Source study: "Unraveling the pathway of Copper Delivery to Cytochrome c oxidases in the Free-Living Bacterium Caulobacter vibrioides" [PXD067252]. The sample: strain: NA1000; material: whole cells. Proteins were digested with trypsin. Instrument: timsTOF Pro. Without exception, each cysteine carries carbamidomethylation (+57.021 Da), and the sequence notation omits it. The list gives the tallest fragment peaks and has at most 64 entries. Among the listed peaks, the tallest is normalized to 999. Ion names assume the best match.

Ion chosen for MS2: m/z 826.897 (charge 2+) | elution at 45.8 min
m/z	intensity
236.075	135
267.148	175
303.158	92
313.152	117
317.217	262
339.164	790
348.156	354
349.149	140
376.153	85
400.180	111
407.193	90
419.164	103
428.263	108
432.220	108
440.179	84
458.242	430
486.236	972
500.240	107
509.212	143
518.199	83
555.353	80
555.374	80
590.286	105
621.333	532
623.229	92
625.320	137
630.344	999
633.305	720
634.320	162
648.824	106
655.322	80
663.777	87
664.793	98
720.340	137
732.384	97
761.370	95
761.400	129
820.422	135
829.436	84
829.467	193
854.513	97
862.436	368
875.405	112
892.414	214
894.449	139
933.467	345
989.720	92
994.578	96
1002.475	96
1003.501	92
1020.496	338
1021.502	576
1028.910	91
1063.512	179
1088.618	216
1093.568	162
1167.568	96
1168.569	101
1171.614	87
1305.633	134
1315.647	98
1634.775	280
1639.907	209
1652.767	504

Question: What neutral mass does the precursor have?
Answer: 1651.779 Da [(m/z − 1.00728) × 2].

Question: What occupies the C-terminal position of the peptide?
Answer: That is lysine (K).

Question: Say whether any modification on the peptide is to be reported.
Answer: Reportable modification: yes; cyclisation to pyroglutamate on the N-terminus.

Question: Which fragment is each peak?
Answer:
317.217: y3
339.164: b3
407.193: int FSAT
458.242: y9-H2O 2+
486.236: b4
630.344: y6
633.305: b5
648.824: y12-H2O 2+
720.340: b6
761.400: y7
862.436: y8
875.405: b8-NH3
892.414: b8
933.467: y9
1002.475: y10-H2O
1020.496: y10
1167.568: y11
1168.569: y11 isotope

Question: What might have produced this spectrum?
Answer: (pyro)-QNLFFSATMPSEIGK (prob. 90%)

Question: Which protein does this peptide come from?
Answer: DEAD-box ATP-dependent RNA helicase RhpA (CCNA_00878, A0A0H3C5T6), residues 182 to 196.